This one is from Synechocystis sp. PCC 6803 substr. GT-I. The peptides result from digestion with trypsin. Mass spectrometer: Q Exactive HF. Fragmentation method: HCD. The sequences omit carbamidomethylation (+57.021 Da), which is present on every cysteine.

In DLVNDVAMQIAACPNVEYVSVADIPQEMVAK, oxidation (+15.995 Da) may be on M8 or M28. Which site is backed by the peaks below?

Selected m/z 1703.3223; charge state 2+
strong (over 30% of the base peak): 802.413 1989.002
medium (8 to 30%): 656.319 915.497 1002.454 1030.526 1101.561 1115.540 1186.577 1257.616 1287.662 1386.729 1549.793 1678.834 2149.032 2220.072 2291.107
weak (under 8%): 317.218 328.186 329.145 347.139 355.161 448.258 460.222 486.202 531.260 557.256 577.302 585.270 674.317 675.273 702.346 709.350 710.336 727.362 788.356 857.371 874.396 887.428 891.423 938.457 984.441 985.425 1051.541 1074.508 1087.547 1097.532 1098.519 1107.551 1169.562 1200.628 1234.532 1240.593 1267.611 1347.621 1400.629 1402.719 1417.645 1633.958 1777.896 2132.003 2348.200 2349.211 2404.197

Looking at y7 at 802.413, y12 at 1287.662 and y18 at 1989.002, the match is with M8, not with M28. The site is M8, and the peptide is written DLVNDVAM[+15.9949]QIAACPNVEYVSVADIPQEMVAK.

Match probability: 99%
Ions assigned: 317.22 is y3, 328.19 is b3, 329.15 is VND internal, 347.14 is AM[+15.9949]Q internal, 355.16 is PQE internal, 448.26 is y4, 460.22 is AM[+15.9949]QI internal, 486.20 is PQEM internal, 557.26 is b5, 577.30 is y5, 585.27 is PQEMV internal, 656.32 is b6, 702.35 is PNVEYV internal, 709.35 is b7-H2O, 710.34 is b7-NH3, 727.36 is b7, 802.41 is y7, 857.37 is b8-NH3, 874.40 is b8, 915.50 is y8, 938.46 is b9-CH4SO, 984.44 is b9-H2O, 985.43 is b9-NH3, 1002.45 is b9, 1030.53 is y9, 1051.54 is b10-CH4SO, 1087.55 is a10, 1097.53 is b10-H2O, 1098.52 is b10-NH3, 1101.56 is y10, 1115.54 is b10, 1186.58 is b11, 1200.63 is y11, 1240.59 is b12-NH3, 1257.62 is b12, 1287.66 is y12, 1386.73 is y13, 1400.63 is b13-NH3, 1417.65 is b13, 1549.79 is y14, 1678.83 is y15, 1777.90 is y16, 1989.00 is y18, 2132.00 is y19-NH3, 2149.03 is y19, 2220.07 is y20, 2291.11 is y21, 2404.20 is y22